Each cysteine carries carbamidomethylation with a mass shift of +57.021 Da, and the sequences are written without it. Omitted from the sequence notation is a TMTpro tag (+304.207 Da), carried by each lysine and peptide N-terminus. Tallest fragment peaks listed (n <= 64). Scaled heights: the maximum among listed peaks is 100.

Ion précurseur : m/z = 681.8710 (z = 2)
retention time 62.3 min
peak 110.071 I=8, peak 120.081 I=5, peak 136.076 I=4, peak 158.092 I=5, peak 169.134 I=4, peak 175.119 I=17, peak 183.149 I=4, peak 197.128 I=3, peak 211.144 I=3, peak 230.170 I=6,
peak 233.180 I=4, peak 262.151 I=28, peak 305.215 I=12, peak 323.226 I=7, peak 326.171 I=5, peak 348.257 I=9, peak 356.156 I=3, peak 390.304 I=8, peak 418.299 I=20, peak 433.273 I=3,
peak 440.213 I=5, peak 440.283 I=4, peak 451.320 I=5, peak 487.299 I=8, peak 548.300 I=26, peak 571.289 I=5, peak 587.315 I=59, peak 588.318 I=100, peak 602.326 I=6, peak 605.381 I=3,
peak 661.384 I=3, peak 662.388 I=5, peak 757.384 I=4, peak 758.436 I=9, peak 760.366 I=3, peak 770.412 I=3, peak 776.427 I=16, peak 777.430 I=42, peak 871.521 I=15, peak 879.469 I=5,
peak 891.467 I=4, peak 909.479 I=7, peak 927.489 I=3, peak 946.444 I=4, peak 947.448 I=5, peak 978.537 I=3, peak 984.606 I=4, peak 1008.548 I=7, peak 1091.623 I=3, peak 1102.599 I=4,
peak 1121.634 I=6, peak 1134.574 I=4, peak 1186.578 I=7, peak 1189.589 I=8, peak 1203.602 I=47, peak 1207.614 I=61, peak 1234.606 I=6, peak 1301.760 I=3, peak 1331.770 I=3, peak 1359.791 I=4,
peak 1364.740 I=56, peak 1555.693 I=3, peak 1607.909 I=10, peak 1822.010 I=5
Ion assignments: y(1)-NH3 158.092; y(1) 175.119; y(2) 262.151; intact tag 305.215; PVE internal 326.171; a(1) 390.304; b(1) 418.299; y(5) 587.315; b(4) 776.427
Best candidate: LWGDPVESR
Probability correct: 0.98
Mods: only the fixed ones
Calculated monoisotopic mass: 1361.7264 Da
Intensity explained: 23%
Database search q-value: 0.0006
Precursor neutral mass: 1361.727 Da
Residues whose order the peaks leave open: W2-D4, P5-E7

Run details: organism=Rattus norvegicus. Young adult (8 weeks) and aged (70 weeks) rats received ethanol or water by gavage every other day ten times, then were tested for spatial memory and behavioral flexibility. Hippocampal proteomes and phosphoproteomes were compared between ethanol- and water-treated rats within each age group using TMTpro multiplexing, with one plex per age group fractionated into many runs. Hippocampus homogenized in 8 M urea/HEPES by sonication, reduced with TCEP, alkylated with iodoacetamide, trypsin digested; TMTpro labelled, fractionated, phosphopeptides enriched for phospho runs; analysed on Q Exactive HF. Sample details: material: hippocampus; time: aged (70 weeks old at start); tmt mix: ethanol gavage and water gavage rats; fraction: 3. Protease for the digest: trypsin. Data acquired on Q Exactive HF.